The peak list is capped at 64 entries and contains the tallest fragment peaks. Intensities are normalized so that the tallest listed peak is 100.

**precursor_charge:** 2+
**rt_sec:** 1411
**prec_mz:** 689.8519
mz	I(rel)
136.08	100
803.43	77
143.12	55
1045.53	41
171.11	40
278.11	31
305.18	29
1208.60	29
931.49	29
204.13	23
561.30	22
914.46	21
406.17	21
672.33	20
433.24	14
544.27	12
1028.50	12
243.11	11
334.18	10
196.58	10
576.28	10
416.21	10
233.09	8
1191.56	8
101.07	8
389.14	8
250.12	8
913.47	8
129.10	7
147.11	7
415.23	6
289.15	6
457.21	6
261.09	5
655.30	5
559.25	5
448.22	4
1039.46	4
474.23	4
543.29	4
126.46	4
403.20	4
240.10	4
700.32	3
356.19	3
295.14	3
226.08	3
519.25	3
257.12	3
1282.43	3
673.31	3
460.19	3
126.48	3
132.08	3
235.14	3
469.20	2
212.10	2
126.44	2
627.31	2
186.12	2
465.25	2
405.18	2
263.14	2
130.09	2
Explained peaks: Y immonium (136.08) | y7 (803.43) | a2 (143.12) | y9 (1045.53) | b2 (171.11) | YN internal (278.11) | y3 (305.18) | y10 (1208.60) | y8 (931.49) | y2 (204.13) | y5 (561.30) | y8-NH3 (914.46) | YNQ internal (406.17) | b6-NH3 (672.33) | y4 (433.24) | y5-NH3 (544.27) | y9-NH3 (1028.50) | NQ internal (243.11) | b3 (334.18) | b5 (576.28) | y4-NH3 (416.21) | y10-NH3 (1191.56) | Q immonium (101.07) | YN-CO internal (250.12) | y8-H2O (913.47) | y1-H2O (129.10) | y1 (147.11) | y4-H2O (415.23) | b5-NH3 (559.25) | b4 (448.22) | y5-H2O (543.29) | NQI internal (356.19) | YNQI internal (519.25) | QQ internal (257.12) | y6-NH3 (673.31) | VY-CO internal (235.14) | y2-H2O (186.12) | VY internal (263.14) | y1-NH3 (130.09)
Interpretation: AVYNQIEQQTGK (prob. 99%)
PTMs: none
Precursor mass error: +0.3 ppm
Share of listed intensity explained: 87%
Backbone bonds with an ion: 9 of 11
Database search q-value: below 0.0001

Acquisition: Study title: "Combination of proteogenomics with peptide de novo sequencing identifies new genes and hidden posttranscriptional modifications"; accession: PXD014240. Organism: Sordaria macrospora. Recorded for this sample: strain: R19027 (wild type); genotype: wild type; genome: PRJNA391581; material: mycelium; time: 7 days; medium: BMM liquid medium; method: trypsin digestion, pH 8. Digestion: trypsin.